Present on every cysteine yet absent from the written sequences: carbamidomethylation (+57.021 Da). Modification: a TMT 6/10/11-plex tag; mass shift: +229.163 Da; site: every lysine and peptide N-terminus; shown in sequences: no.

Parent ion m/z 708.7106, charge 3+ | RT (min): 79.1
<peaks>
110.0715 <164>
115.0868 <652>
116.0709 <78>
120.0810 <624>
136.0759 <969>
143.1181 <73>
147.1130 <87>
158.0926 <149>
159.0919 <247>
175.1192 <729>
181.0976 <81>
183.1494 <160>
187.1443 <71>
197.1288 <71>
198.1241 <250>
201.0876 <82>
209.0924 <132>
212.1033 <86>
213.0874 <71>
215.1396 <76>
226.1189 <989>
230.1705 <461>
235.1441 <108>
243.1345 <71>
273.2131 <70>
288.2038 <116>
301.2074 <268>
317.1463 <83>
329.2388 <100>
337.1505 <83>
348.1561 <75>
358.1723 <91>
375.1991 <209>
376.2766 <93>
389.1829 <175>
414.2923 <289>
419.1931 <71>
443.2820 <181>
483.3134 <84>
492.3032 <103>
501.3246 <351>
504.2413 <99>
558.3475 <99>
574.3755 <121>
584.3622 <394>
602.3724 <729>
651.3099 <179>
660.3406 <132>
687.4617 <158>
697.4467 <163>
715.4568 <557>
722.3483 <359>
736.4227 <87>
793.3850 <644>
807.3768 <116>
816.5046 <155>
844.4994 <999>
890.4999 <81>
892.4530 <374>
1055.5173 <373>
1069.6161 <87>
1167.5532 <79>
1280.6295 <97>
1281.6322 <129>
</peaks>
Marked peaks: 120.0810 (F immonium), 136.0759 (Y immonium), 158.0926 (y1-NH3), 175.1192 (y1), 187.1443 (internal-TL-CO), 197.1288 (internal-TL-H2O), 198.1241 (internal-PQ-CO), 201.0876 (internal-EA), 215.1396 (internal-TL), 226.1189 (internal-PQ), 230.1705 (intact tag), 243.1345 (internal-LE), 273.2131 (a1), 301.2074 (b1), 348.1561 (internal-AFE), 358.1723 (y3-NH3), 375.1991 (y3), 389.1829 (internal-PQY), 414.2923 (b2), 419.1931 (internal-AAFE), 483.3134 (b3-H2O), 501.3246 (b3), 504.2413 (y4), 574.3755 (a4), 584.3622 (b4-H2O), 602.3724 (b4), 651.3099 (y5), 687.4617 (a5), 697.4467 (b5-H2O), 715.4568 (b5), 722.3483 (y6), 793.3850 (y7), 816.5046 (a6), 844.4994 (b6), 892.4530 (y8), 1055.5173 (y9), 1069.6161 (b8), 1280.6295 (y11), 1281.6322 (y11 13C)
Likeliest peptide: ALSTLEPQYVAAFEAER (confident)
Modified residues: only the fixed ones | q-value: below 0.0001 | From protein: RE67794p (Dmel\CG7246, Q9W397) | Position in protein: 577-593 | Protein's organism: Drosophila melanogaster | Residues the ladder does not order: P7-Q8, A15-E16

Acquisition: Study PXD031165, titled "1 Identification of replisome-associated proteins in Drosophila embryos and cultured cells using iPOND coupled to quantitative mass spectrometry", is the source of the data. Origin (species): Drosophila melanogaster. iPOND (isolation of proteins on nascent DNA) coupled to TMT quantitative proteomics was used to identify replication fork-associated proteins in post-MZT Drosophila embryos and cultured S2 cells. EdU pulse-labelled samples were compared with thymidine chase controls across biological replicates multiplexed in one TMT experiment per system. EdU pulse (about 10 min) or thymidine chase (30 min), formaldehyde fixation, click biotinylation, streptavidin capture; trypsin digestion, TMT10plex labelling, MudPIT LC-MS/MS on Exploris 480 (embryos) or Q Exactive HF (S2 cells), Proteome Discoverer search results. Sample details: extract: iPOND streptavidin pull-down of EdU-labelled nascent chromatin; multiplexed conditions: EdU pulse and thymidine chase replicates. Proteolysis was carried out with trypsin. The peptide ions were fragmented by HCD.